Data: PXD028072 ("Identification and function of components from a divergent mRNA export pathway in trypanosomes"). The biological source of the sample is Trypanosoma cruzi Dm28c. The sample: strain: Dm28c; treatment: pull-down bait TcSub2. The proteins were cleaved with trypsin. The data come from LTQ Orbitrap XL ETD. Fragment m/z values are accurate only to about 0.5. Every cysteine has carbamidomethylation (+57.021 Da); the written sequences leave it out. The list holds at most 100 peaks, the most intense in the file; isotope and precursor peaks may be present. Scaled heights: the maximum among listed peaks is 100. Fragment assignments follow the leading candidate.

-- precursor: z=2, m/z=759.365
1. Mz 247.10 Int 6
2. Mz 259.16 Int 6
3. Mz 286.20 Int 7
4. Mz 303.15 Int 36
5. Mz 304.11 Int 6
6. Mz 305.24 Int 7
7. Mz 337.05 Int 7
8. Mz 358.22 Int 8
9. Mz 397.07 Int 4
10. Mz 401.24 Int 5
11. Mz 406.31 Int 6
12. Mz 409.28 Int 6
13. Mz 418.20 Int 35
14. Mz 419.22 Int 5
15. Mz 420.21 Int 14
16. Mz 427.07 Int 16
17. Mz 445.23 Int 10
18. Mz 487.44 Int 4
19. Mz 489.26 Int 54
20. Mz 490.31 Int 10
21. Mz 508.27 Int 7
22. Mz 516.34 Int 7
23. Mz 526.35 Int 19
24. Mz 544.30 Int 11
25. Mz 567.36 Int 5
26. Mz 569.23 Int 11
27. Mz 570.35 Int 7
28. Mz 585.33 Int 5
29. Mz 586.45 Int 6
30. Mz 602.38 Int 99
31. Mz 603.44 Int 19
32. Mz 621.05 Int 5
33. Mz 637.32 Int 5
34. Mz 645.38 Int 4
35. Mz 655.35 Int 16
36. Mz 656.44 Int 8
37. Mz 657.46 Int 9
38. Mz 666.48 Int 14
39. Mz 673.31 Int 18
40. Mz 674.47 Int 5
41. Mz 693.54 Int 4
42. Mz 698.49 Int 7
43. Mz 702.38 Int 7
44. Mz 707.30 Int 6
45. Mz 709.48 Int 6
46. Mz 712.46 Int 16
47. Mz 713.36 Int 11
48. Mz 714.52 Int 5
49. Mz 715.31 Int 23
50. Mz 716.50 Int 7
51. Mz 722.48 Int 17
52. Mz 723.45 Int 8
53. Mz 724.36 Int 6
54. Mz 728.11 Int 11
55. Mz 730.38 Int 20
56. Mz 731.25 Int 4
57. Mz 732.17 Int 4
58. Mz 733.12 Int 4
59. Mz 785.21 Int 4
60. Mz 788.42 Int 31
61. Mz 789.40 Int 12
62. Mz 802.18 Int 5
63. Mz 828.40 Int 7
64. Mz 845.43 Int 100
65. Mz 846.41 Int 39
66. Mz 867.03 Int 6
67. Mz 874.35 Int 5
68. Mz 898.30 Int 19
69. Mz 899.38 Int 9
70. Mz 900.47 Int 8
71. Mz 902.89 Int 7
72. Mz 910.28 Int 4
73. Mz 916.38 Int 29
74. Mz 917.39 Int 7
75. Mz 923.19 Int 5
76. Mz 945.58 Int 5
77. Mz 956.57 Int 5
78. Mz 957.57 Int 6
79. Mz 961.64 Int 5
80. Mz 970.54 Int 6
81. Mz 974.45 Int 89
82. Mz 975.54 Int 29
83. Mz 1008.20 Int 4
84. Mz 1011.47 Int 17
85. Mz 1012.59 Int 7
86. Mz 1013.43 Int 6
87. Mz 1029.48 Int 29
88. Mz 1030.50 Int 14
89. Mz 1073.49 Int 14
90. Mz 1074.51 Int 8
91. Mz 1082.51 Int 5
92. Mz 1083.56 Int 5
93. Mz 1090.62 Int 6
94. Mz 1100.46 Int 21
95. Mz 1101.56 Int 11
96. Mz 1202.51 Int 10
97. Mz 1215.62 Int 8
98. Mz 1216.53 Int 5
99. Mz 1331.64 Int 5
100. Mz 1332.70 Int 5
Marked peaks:
  286.20 y2-17
  303.15 y2
  401.24 y3-17
  418.20 y3
  419.22 y3 isotope
  427.07 b4-18
  445.23 b4
  489.26 y4
  490.31 y4 isotope
  516.34 a5
  526.35 b5-18
  544.30 b5
  585.33 y5-17
  602.38 y5
  603.44 y5 isotope
  655.35 b6-18
  656.44 b6-18 isotope
  657.46 y11-18^2+
  666.48 y11^2+
  673.31 b6
  674.47 b6 isotope
  730.38 b7
  731.25 b7 isotope
  788.42 y6
  789.40 y6 isotope
  828.40 y7-17
  845.43 y7
  846.41 y7 isotope
  898.30 b8-18
  899.38 b8-18 isotope
  916.38 b8
  917.39 b8 isotope
  974.45 y8
  975.54 y8 isotope
  1011.47 b9-18
  1012.59 b9-18 isotope
  1029.48 b9
  1030.50 b9 isotope
  1073.49 y9
  1074.51 y9 isotope
  1082.51 b10-18
  1100.46 b10
  1101.56 b10 isotope
  1202.51 y10
  1215.62 b11
  1216.53 b11 isotope
  1331.64 y11
  1332.70 y11 isotope
Hits:
#1 SVEEVEGWLADQR, firm, 99%
Modifications: none; Monoisotopic mass: 1516.7158 Da; Bonds covered: 10 of 12; Protein match: WW domain-containing protein (TCDM_04339, V5BQZ1); Location: 1393-1405; Taxon: Trypanosoma cruzi; Observed mass: 1516.715 Da; Residues whose order the peaks leave open: S1-V2, Q12-R13